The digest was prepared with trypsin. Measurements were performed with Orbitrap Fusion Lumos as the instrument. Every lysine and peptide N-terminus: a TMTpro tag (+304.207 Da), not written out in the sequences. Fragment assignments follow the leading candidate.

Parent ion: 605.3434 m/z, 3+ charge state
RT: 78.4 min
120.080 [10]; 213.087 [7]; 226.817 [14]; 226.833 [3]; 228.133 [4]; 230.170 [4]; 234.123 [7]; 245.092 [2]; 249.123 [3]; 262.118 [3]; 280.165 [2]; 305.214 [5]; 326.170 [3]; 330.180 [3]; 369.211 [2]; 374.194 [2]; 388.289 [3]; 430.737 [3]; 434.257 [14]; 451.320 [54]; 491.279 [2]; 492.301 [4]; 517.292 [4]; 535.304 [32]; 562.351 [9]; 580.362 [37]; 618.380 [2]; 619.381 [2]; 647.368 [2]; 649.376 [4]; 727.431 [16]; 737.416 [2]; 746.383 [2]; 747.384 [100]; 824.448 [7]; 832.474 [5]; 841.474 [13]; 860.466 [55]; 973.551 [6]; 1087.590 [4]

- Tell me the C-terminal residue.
  Lysine, i.e. K.

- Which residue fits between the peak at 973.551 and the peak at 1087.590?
  A residue mass of 114.043, that of asparagine (N), matches the observed gap of 114.039.

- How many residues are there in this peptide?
  10 residues in total.

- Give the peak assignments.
  451.320 [y1 +K], 580.362 [y2 +E], 727.431 [y3 +F], 841.474 [y4 +N], 434.257 [b1 +E], 535.304 [b2 +T], 747.384 [b4 +PD], 860.466 [b5 +L], 973.551 [b6 +L], 1087.590 [b7 +N], 562.351 [y2-H2O], 824.448 [y4-NH3], 517.292 [b2-H2O], 832.474 [a5], 213.087 [internal PD], 228.133 [internal LN], 234.123 [internal NF-CO], 262.118 [internal NF], 326.170 [internal PDL], 120.080 [F immonium], 305.214 [tag ion]

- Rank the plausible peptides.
  ETPDLLNFEK
Confidence: 0.99

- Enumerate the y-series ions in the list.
  y1, y2, y3 and y4.

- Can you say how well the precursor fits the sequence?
  That is an error of -1.9 ppm, since the calculated m/z is 605.3446.

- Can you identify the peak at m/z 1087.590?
  m/z 1087.590 is b7: the first 7 residues (ETPDLLN), charge 1+.